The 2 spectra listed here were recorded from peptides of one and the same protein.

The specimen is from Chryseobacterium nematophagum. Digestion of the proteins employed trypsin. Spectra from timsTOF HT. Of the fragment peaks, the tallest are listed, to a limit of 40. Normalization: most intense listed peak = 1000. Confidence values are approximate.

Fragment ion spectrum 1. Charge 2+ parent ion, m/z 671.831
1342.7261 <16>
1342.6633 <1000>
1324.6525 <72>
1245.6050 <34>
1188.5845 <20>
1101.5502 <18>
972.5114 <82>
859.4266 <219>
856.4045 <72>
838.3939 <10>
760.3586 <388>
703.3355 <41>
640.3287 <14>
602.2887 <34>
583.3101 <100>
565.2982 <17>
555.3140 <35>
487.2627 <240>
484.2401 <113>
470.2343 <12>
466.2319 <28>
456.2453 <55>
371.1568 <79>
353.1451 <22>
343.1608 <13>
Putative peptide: PGSELVGTDPNTR
Match confidence: confident
Other candidates: nothing close
Fragment ions: parent (1342.66), y7 (760.36), y4 (487.26), y8 (859.43), b5 (484.24), b6 (583.31), y9 (972.51), b4 (371.16), b9 (856.40), a5 (456.25), y6 (703.34), a6 (555.31), y5 (602.29), y12 (1245.61), b5-H2O (466.23), b4-H2O (353.15), y11 (1188.58), y10 (1101.55), b6-H2O (565.30), b7 (640.33), a4 (343.16), y4-NH3 (470.23), b9-H2O (838.39)

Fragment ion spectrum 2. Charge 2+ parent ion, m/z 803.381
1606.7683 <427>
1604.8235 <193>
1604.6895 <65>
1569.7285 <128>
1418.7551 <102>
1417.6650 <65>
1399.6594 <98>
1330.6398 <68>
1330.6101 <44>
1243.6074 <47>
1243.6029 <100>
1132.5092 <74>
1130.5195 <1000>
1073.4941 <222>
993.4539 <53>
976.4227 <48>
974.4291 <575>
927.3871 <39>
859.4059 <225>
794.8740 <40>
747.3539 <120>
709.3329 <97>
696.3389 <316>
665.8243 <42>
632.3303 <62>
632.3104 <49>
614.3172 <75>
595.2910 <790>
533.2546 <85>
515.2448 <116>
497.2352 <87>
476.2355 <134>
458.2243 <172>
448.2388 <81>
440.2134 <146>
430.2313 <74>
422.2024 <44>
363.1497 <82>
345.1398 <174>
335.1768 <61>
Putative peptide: TSSSLGVN[Deamidated]YTPYMGK
Match confidence: confident
Other candidates: nothing close
Fragment ions: y10 (1130.52), y5 (595.29), y8 (974.43), y6 (696.34), y7 (859.41), y9 (1073.49), b4-H2O (345.14), b5-H2O (458.22), b5 (476.24), b8 (747.35), b6-H2O (515.24), y11 (1243.60), y13-H2O (1399.66), y13++ (709.33), b6 (533.25), b4 (363.15), a5 (448.24), b7-H2O (614.32), y12 (1330.64), y13 (1417.67), b7 (632.33), y3 (335.18), b10-H2O (993.45), y12++ (665.82), parent-NH3++ (794.87)

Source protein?
Type IX secretion system protein PorV domain-containing protein (D1631_08170, A0A3M7LDE2).

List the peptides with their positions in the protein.
TSSSLGVNYTPYMGK (74-88), PGSELVGTDPNTR (268-280).

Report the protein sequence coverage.
The coverage comes to 28 of 387 residues, or 7%.